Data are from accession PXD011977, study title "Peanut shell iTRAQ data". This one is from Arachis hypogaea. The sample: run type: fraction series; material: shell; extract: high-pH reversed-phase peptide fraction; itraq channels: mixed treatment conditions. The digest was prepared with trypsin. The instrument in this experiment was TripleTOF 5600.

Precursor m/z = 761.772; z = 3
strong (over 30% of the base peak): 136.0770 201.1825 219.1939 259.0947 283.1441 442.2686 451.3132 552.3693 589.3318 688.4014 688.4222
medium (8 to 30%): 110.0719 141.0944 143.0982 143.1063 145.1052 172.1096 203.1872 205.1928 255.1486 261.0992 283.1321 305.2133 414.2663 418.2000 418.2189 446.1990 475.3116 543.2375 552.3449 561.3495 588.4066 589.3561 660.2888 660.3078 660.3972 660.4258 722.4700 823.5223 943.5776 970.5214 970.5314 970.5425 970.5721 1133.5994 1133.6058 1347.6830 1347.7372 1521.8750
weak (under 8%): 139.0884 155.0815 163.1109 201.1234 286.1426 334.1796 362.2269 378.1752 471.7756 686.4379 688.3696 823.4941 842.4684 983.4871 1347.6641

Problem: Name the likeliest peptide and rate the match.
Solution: (itraq8)-HFVPGQYVDITGITK(itraq8) 99%

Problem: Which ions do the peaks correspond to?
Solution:
451.3132 y1 +K(itraq8)
552.3693 y2 +T
722.4700 y4 +GI
823.5223 y5 +T
442.2686 b1 +(itraq8)-H
589.3318 b2 +F
688.4014 b3 +V
842.4684 b5 +PG
970.5425 b6 +Q
1133.6058 b7 +Y
1347.6830 b9 +VD
414.2663 a1
561.3495 a2
660.4258 a3
155.0815 int. PG
446.1990 int. PGQY
110.0719 H immonium
136.0770 Y immonium
305.2133 whole tag

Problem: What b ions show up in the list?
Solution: b1, b2, b3, b5, b6, b7 and b9.

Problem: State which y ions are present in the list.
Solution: y1, y2, y4 and y5.